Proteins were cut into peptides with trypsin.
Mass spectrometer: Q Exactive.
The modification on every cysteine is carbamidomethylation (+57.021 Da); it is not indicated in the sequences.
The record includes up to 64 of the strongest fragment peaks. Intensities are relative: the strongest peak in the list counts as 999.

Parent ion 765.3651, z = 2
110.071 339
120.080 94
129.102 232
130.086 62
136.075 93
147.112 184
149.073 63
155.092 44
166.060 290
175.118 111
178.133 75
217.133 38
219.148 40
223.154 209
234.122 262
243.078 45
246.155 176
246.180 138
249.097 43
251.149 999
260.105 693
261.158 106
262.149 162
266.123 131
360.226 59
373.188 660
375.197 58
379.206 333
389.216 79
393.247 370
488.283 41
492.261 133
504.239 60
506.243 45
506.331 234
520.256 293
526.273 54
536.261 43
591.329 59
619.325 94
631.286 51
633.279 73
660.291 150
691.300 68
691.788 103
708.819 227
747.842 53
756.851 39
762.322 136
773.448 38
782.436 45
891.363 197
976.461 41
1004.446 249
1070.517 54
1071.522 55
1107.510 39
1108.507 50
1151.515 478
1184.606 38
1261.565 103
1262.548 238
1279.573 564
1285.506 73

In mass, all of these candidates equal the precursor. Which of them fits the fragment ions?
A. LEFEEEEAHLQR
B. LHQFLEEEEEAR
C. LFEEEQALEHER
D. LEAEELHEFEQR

Option B.

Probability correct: 99%
Identified fragments: 251.15: b2; 1279.57: y10; 1151.52: y9; 110.07: H immonium; 379.21: b3; 1004.45: y8; 1262.55: y10-NH3; 708.82: y11²⁺; 223.15: a2; 891.36: y7; 246.16: y2; 762.32: y6; 266.12: internal HQ; 175.12: y1; 261.16: internal FL; 1261.57: y10-H2O; 120.08: F immonium; 389.22: internal QFL; 633.28: y5; 504.24: y4; 375.20: y3; 526.27: b4; 631.29: y10-H2O²⁺; 756.85: precursor-NH3²⁺